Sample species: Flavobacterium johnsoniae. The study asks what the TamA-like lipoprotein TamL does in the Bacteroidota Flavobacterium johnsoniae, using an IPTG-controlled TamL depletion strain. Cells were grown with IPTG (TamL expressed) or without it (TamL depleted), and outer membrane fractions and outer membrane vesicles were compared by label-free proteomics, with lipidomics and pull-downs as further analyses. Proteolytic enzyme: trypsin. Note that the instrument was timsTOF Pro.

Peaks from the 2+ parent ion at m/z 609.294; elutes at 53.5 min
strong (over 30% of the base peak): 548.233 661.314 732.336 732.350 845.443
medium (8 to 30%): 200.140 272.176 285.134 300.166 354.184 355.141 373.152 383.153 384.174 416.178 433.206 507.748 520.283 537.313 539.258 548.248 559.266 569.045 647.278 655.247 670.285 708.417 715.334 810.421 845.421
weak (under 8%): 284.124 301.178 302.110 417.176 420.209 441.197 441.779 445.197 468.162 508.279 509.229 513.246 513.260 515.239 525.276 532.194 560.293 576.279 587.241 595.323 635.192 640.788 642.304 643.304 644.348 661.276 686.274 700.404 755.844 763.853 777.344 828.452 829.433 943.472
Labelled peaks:
433.21,y4
548.23,y5 +D
661.31,y6 +I
732.35,y7 +A
845.44,y8 +I
373.15,b3 +ADW
300.17,y3-H2O
416.18,y4-NH3
643.30,y6-H2O
715.33,y7-NH3
507.75,y9-NH3++
355.14,b3-H2O
539.26,b5-H2O
Top hit: ADWIAIDDNGK
Probability: 99%
Close rivals: none
Matched intensity: 46%
Cleavages seen: 5 of 10
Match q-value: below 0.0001